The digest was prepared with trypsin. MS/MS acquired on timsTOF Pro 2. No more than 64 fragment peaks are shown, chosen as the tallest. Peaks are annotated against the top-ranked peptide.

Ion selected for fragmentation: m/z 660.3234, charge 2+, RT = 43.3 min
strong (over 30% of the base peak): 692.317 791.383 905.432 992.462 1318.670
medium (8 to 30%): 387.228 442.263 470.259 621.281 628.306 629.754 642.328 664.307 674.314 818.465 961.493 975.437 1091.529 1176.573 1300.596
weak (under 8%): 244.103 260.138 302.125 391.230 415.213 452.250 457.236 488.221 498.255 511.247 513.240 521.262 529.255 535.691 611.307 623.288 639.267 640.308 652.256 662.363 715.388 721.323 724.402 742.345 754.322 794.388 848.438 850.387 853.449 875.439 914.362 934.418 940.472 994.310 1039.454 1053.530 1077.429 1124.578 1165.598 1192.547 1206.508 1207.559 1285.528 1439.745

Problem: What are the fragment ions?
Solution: 621.28 (y5) | 692.32 (y6) | 791.38 (y7) | 905.43 (y8) | 992.46 (y9) | 1091.53 (y10) | 415.21 (b4) | 529.26 (b5) | 674.31 (y6-H2O) | 975.44 (y9-NH3) | 488.22 (y9-NH3^2) | 511.25 (b5-H2O) | 611.31 (b6-NH3)

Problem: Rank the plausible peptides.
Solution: {"LDVSNVATDTER": "99%"}

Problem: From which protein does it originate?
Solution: Lipopolysaccharide-responsive and beige-like anchor protein (LRBA, P50851), residues 1244 to 1255.

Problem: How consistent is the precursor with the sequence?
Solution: The error is -3.2 ppm relative to the theoretical m/z of 660.3255.